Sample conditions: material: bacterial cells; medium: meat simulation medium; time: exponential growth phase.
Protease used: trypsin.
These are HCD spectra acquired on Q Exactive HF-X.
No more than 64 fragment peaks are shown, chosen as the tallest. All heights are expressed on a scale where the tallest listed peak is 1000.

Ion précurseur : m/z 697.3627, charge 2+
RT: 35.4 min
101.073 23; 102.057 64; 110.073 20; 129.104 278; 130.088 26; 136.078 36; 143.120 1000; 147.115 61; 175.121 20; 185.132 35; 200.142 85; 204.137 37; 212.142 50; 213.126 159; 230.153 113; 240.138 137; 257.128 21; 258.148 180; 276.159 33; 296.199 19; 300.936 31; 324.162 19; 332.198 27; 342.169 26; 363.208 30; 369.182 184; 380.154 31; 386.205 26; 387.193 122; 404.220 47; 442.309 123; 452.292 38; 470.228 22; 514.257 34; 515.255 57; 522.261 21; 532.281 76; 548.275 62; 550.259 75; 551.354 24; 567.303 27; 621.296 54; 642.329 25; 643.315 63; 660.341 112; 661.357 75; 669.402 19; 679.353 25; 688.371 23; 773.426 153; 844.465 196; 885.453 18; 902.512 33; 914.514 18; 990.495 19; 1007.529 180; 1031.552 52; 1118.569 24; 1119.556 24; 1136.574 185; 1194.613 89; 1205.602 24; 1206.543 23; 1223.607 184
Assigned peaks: 147.115 = y1 +K; 276.159 = y2 +E; 404.220 = y3 +Q; 532.281 = y4 +Q; 660.341 = y5 +Q; 773.426 = y6 +L; 844.465 = y7 +A; 1007.529 = y8 +Y; 1136.574 = y9 +E; 1223.607 = y10 +S; 258.148 = b2 +[Carbamidomethyl]-LS; 387.193 = b3 +E; 550.259 = b4 +Y; 621.296 = b5 +A; 990.495 = b8 +LQQ; 1118.569 = b9 +Q; 129.104 = y1-H2O; 130.088 = y1-NH3; 386.205 = y3-H2O; 515.255 = y4-NH3; 642.329 = y5-H2O; 643.315 = y5-NH3; 1119.556 = y9-NH3; 1205.602 = y10-H2O; 240.138 = b2-H2O; 369.182 = b3-H2O; 143.120 = a1; 230.153 = a2; 522.261 = a4; 185.132 = AL internal; 257.128 = QQ internal; 101.073 = imm Q; 102.057 = imm E; 136.078 = imm Y
Rank 1: [Carbamidomethyl]-LSEYALQQQEK
Confidence: 0.85
Lower-ranked matches: -
Chemical formula: C60H96N16O22; Matched intensity: 75%; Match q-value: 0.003; From protein: Small ribosomal subunit protein uS4 (rpsD, A0A1D2KMZ7); Protein positions: 44-54; Protein's organism: Brochothrix thermosphacta; Measured neutral mass: 1392.711 Da; Order taken from the database: none